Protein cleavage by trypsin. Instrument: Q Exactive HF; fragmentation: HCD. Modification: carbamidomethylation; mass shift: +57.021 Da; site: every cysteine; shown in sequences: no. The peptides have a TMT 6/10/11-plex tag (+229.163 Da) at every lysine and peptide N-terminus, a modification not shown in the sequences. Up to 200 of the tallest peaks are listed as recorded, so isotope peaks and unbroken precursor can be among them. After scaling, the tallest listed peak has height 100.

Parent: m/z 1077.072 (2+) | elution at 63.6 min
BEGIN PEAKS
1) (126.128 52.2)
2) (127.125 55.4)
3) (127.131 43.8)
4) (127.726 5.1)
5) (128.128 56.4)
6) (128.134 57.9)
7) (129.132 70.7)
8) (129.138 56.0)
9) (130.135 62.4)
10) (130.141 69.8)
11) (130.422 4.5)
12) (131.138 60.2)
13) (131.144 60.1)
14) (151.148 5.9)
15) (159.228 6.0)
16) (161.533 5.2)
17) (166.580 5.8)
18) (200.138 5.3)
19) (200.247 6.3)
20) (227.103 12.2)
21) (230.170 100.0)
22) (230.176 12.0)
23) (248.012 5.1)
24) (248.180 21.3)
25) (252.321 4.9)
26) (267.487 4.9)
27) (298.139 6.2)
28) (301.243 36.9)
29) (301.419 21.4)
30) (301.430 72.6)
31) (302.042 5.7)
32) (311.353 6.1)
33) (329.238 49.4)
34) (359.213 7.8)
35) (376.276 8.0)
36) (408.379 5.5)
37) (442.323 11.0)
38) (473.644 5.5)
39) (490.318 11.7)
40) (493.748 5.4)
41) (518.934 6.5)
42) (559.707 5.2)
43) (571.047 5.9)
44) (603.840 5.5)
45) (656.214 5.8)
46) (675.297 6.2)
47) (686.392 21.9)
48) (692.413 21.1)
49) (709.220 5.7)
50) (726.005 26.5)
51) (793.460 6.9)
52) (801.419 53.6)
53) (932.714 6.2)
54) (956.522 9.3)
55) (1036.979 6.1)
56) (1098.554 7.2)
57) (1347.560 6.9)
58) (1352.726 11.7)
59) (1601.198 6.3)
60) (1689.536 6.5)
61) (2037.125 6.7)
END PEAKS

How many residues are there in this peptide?
The peptide has 16 residues.

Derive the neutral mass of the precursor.
That works out to 2152.129 Da: (m/z − 1.00728) × 2.

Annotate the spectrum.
[(126.128, "reporter"), (127.125, "reporter"), (127.131, "reporter"), (128.128, "reporter"), (128.134, "reporter"), (129.132, "reporter"), (129.138, "reporter"), (130.135, "reporter"), (130.141, "reporter"), (131.138, "reporter"), (131.144, "reporter"), (230.170, "tag ion"), (298.139, "internal-PEA"), (301.243, "a1"), (329.238, "b1"), (376.276, "y1"), (442.323, "b2"), (490.318, "y3"), (686.392, "b4"), (692.413, "y5"), (793.460, "y6"), (801.419, "b5"), (956.522, "y7"), (1098.554, "b8"), (1352.726, "y11")]

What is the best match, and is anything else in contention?
VIEDDPEAVYTTTGGK 99%